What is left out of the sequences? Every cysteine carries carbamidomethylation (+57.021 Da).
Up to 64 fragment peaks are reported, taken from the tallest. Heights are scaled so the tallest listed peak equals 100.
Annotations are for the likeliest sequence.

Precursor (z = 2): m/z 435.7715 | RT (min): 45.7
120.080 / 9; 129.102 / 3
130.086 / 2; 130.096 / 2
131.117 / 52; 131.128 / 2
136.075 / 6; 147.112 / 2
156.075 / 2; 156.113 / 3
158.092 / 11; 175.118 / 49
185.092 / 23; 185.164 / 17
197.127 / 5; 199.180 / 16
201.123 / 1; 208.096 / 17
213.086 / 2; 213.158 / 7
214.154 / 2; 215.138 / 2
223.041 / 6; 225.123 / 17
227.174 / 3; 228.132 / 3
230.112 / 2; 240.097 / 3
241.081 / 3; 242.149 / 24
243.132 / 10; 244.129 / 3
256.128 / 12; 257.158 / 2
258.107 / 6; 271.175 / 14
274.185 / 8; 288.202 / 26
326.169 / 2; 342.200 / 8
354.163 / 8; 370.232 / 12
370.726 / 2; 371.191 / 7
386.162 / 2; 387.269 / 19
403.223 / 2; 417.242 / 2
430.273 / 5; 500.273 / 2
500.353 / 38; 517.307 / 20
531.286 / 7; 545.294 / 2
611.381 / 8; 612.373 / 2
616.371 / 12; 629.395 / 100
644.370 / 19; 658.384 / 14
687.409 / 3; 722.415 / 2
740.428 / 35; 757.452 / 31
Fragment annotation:
175.118: y1
288.202: y2
387.269: y3
500.353: y4
629.395: y5
757.452: y6
242.149: b2
371.191: b3
158.092: y1-NH3
271.175: y2-NH3
611.381: y5-H2O
612.373: y5-NH3
740.428: y6-NH3
225.123: b2-NH3
354.163: b3-NH3
214.154: a2
185.164: internal LV-CO
213.158: internal LV
215.138: internal EL-CO
230.112: internal QE-CO
240.097: internal QE-H2O
243.132: internal EL
258.107: internal QE
342.200: internal ELV
Hits: {"LQELVLR": 0.99}
Formula: C39H71N11O11 | Theoretical neutral mass: 869.5335 Da | Error: -5.7 ppm | Share of listed intensity explained: 60% | Cleavages seen: 6 of 6

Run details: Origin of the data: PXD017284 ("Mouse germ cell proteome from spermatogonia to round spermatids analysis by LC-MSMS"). Source species: Mus musculus. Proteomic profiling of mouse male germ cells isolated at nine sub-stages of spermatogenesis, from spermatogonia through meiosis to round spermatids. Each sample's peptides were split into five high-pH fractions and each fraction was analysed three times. Experimental condition: material: male germ cells; fraction: fraction 3. Protease for the digest: trypsin. The instrument was Q Exactive HF, and the fragmentation method was HCD.